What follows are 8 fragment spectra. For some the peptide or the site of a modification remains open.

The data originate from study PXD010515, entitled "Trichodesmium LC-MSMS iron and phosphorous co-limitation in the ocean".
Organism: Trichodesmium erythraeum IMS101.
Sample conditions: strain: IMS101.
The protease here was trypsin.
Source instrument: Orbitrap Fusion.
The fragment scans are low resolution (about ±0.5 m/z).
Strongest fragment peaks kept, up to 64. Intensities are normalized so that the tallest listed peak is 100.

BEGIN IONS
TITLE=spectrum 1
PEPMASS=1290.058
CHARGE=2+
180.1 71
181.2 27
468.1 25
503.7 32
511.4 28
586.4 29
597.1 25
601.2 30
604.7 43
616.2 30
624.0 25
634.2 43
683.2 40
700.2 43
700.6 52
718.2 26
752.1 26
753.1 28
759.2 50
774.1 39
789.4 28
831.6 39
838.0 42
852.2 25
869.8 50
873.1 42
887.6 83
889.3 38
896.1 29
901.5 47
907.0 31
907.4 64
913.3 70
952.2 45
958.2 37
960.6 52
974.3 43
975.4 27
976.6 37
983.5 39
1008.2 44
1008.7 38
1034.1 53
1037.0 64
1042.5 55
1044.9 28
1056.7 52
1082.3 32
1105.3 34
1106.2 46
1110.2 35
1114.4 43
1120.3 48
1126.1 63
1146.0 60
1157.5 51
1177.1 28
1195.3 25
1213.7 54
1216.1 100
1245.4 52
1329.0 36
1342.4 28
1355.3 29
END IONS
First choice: LDGNSGNDTLTGEAGNDSLNGGSGNDK
Certainty: toss-up, 45%
Runners-up: other (toss-up, 55%)
Fragment ions: y7 = 634.2, y7-H2O = 616.2, y15²⁺ = 718.2

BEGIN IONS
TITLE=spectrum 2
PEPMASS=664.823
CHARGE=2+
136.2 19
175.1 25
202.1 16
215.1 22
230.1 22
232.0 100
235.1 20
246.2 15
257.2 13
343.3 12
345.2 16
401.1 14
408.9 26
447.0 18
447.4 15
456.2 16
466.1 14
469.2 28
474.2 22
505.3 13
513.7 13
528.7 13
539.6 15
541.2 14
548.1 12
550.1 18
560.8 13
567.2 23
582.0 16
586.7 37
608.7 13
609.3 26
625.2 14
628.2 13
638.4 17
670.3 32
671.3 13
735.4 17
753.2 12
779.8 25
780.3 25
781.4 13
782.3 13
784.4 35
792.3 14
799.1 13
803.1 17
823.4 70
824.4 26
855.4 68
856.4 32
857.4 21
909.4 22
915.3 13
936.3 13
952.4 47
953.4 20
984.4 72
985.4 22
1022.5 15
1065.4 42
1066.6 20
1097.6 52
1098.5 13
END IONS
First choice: none found

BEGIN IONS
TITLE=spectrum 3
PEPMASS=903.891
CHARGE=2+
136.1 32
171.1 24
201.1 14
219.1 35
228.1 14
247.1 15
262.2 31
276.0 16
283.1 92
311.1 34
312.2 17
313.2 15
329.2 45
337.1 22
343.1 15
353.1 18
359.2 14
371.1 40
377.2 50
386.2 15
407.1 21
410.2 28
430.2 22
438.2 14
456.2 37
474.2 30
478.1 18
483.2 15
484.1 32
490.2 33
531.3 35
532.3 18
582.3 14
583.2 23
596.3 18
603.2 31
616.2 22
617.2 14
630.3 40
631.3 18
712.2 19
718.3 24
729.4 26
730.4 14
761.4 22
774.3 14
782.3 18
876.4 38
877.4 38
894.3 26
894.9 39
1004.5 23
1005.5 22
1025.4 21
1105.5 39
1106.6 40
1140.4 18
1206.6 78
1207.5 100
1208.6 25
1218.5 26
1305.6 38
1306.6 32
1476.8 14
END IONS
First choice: no peptide assigned

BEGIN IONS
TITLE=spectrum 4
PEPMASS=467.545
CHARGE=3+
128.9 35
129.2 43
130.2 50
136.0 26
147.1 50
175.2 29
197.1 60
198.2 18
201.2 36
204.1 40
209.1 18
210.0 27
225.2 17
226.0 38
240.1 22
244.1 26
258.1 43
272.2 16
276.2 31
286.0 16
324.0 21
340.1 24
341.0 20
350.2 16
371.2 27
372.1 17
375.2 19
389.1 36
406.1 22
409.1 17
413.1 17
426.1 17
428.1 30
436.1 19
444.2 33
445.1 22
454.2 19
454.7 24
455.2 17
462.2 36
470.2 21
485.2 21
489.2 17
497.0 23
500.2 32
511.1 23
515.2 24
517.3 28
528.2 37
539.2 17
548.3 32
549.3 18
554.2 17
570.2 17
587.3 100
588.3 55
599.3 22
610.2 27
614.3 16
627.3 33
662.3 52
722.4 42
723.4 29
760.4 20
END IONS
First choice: DSGYMMPLSNTGK
Certainty: toss-up, 45%
Runners-up: other (toss-up, 55%)
Fragment ions: y1 = 147.1, y2 = 204.1, immonium Y = 136.0, b11²⁺ = 599.3, b5 = 554.2

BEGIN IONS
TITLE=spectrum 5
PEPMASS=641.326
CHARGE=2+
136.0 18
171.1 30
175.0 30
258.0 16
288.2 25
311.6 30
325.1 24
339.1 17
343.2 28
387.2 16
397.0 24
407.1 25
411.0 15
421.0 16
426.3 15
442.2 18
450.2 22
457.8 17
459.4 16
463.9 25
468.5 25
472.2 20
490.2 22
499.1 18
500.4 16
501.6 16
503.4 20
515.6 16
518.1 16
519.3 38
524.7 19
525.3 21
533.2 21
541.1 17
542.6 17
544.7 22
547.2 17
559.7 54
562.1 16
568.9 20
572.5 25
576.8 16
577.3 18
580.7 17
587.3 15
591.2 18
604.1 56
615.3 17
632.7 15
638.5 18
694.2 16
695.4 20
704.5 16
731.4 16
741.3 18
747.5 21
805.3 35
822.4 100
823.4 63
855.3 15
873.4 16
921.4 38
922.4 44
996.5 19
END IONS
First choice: no reliable match

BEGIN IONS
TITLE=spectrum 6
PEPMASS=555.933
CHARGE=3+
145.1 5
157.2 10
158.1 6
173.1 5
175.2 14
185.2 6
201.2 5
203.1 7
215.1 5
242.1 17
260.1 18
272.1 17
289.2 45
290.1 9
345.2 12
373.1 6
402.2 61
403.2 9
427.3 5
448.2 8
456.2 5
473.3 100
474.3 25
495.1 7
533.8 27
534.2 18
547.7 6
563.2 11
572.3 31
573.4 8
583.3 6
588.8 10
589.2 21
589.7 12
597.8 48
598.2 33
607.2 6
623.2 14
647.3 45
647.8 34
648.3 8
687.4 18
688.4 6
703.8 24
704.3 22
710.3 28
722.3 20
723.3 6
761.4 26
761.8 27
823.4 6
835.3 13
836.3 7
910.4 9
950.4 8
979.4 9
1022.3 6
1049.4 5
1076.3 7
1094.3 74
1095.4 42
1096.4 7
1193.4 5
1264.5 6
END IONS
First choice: unassigned

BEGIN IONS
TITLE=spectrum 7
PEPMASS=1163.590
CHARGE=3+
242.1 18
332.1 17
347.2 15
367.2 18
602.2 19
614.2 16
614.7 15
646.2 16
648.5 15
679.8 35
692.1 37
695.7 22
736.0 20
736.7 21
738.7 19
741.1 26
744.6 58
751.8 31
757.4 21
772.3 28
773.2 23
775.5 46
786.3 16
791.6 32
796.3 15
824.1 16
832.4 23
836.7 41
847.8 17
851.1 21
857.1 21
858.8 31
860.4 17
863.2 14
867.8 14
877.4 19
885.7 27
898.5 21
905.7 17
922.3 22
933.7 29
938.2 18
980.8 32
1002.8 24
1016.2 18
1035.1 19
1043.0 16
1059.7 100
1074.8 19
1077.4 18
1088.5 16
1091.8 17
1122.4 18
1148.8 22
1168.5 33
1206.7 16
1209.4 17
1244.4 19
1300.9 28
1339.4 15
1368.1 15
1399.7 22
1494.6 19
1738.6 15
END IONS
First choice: no reliable match

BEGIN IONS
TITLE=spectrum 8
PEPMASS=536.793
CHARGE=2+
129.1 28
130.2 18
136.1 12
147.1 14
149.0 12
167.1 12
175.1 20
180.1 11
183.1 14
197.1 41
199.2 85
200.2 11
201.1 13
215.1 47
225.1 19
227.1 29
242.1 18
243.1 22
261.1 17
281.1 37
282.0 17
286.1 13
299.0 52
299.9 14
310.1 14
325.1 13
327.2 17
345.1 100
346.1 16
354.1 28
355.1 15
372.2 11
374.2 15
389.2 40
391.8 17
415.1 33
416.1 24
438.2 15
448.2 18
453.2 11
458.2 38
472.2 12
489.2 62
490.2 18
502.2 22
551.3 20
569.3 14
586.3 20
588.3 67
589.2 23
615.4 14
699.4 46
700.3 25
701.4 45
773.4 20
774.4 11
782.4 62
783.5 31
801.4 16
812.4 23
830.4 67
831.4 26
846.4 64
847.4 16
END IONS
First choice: EIELVWQR
Certainty: very likely, 95%
Fragment ions: y4 = 588.3, y6 = 830.4, y3 = 489.2, a2 = 215.1, y5 = 701.4, b3-H2O = 354.1, y6 M+1 = 831.4, y4 M+1 = 589.2, y6-H2O = 812.4, b2 = 243.1, y1 = 175.1, b2-H2O = 225.1, y3 M+1 = 490.2, y3-NH3 or y7²⁺ = 472.2, b3 = 372.2